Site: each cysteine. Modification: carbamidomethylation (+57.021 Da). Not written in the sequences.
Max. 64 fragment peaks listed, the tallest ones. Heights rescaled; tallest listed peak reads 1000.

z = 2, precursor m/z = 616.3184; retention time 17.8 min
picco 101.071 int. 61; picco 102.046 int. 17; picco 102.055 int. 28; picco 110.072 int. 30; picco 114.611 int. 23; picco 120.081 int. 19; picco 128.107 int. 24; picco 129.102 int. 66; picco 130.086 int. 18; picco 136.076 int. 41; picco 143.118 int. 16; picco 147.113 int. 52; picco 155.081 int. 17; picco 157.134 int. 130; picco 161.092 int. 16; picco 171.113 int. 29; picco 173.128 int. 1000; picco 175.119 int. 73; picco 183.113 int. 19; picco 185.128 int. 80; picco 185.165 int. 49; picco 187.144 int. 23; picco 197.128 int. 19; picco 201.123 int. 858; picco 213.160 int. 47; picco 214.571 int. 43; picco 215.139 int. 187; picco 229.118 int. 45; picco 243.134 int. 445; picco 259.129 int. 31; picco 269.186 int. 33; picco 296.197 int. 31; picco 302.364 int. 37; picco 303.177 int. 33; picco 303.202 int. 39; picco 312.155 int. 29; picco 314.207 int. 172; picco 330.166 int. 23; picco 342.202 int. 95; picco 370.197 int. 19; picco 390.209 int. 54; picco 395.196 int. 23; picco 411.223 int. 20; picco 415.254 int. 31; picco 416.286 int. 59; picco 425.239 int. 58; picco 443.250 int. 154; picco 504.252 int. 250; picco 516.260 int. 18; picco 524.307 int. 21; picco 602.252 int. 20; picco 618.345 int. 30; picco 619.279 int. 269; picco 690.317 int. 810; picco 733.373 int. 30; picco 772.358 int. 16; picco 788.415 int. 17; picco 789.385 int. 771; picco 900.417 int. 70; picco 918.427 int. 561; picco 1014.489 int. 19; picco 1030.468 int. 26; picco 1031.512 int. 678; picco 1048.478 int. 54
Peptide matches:
1. TVLEVADNSGAR	99%
Elemental formula: C50H86N16O20 | Intensity explained: 86% | Bond coverage: 9 of 11 | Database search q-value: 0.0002 | Protein match: Large ribosomal subunit protein uL14 (rplN, Q5ZYN3) | Precursor neutral mass: 1230.622 Da | Specificity: one end was not made by the enzyme | Order taken from the database: T1-V2, G10-A11
Fragment assignments: 175.119 is y1+ | 303.177 is y3+ | 390.209 is y4+ | 504.252 is y5+ | 619.279 is y6+ | 690.317 is y7+ | 789.385 is y8+ | 395.196 is y8++ | 918.427 is y9+ | 1031.512 is y10+ | 516.260 is y10++ | 201.123 is b2+ | 314.207 is b3+ | 443.250 is b4+ | 602.252 is y6-NH3+ | 772.358 is y8-NH3+ | 900.417 is y9-H2O+ | 1014.489 is y10-NH3+ | 183.113 is b2-H2O+ | 296.197 is b3-H2O+ | 425.239 is b4-H2O+ | 524.307 is b5-H2O+ | 173.128 is a2+ | 415.254 is a4+ | 143.118 is VA-CO internal | 171.113 is VA internal | 185.165 is VL-CO internal | 213.160 is VL internal | 215.139 is LE-CO internal | 229.118 is EV internal | 243.134 is LE internal | 342.202 is VLE internal | 102.055 is imm(E)

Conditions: Sample species: Legionella pneumophila. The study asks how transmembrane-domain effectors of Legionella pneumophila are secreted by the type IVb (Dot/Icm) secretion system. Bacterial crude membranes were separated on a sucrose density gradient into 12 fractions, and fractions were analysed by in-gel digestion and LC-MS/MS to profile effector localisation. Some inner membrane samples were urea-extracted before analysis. Cleaved with trypsin. Instrument used: Q Exactive. Fragmentation used: HCD.